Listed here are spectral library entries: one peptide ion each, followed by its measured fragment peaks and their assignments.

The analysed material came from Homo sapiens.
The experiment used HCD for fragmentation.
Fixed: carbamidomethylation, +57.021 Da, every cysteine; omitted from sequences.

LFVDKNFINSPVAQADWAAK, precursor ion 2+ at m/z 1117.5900
155.081, 0.074
157.776, 0.079
159.092, 0.169 "Imm-W"
169.133, 0.147 "internal PV-CO"
175.119, 0.705
197.129, 0.141 "internal PV"
199.181, 0.120
201.124, 0.130 "y2-NH3+"
204.087, 0.193
213.086, 0.115
218.150, 0.223 "y2+"
219.149, 0.083
222.260, 0.086
226.119, 0.192
227.171, 0.115
230.112, 0.079
230.149, 0.089
233.164, 0.507 "a2+"
244.129, 0.157 "internal DK"
244.165, 0.087
251.151, 0.102
261.160, 0.707 "b2+"
278.209, 0.118
286.178, 0.126
289.187, 0.176 "y3+"
294.179, 0.132
315.130, 0.130 "internal QAD"
328.330, 0.121
349.237, 0.505
360.231, 0.139 "b3+"
420.776, 0.120
469.313, 0.169
475.265, 0.992 "y4+"
477.738, 0.130
515.226, 0.144
526.755, 0.135
541.350, 0.144
590.288, 0.210 "y5+"
605.089, 0.132
661.326, 0.208 "y6+"
669.322, 0.149
717.389, 0.589 "b6+"
718.402, 0.204
836.460, 0.138
861.434, 0.156
864.469, 0.197 "b7+"
935.010, 0.143
977.543, 0.168 "b8+"
1056.546, 0.718 "y10+"
1057.566, 0.262
1099.572, 0.487
1143.580, 0.685 "y11+"
1194.647, 0.943
1257.622, 1.000 "y12+"
1343.634, 0.176
1370.712, 0.183 "y13+"
1447.767, 0.558
1448.750, 0.486
1518.753, 0.222
1588.836, 0.180
1631.808, 0.194 "y15+"
1963.157, 0.184
Confidence: 0.99